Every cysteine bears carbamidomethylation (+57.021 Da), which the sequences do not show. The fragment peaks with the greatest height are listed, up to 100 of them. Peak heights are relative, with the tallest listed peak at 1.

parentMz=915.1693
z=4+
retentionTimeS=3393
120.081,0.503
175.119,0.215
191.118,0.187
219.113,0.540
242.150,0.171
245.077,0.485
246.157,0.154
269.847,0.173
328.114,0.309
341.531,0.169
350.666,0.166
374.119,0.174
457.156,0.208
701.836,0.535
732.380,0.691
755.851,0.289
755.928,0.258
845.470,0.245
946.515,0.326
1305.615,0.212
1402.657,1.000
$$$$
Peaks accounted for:
175.119  y1
246.157  y2
732.380  y6
845.470  y7
946.515  y8
1305.615  y11
1402.657  y12
701.836  y12++
219.113  b2
191.118  a2
242.150  LQ internal
245.077  ED internal
328.114  PDD internal
374.119  EED internal
457.156  PDDE internal
120.081  imm(F)
Assignment: AFLQAILEHEEQNMEEDEVPDDETLNQMIAR
P(correct): 55%
Not ruled out: AFLQAILEHEEENEEEDEVPDDETLNQMIAR as its M+1 isotope 35%
More than one peptide fits the precursor and some of the fragments.
Measured neutral mass: 3656.648 Da

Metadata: Protease for the digest: trypsin. Fragmented by HCD.